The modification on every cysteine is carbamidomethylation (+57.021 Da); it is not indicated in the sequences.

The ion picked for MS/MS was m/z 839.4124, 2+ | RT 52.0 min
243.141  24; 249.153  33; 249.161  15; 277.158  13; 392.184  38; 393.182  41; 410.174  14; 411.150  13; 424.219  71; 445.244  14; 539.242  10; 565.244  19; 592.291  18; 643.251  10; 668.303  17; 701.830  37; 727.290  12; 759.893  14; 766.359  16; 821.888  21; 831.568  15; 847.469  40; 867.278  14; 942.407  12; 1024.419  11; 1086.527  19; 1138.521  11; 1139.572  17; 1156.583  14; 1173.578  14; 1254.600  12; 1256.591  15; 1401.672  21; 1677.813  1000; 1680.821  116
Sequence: YIDISVRYEDYNK
Estimated probability: 0.99
Mods: none
Chemical formula: C76H112N18O25
Share of listed intensity explained: 72%
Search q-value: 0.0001
Observed mass: 1676.810 Da
Stretches of unproven order: Y1-I2, I4-S5, V6-R7, Y8-E9, Y11-N12
Assigned peaks: precursor at 1677.813, y3 at 424.219, b7 at 847.469, b3 at 392.184, y11 at 1401.672, y8 at 1086.527, b5 at 592.291, b9 at 1139.572, b12 2+ at 766.359, a2 at 249.161, b2 at 277.158, b10 at 1254.600, y4 at 539.242

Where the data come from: The sample analysed here came from Flavobacterium johnsoniae. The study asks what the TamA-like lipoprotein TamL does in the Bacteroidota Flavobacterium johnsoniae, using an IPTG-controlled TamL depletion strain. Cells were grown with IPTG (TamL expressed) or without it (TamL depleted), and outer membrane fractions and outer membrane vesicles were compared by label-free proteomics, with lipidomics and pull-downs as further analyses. Experimental condition: medium: CYE medium. The digestion used trypsin. Instrument = timsTOF Pro.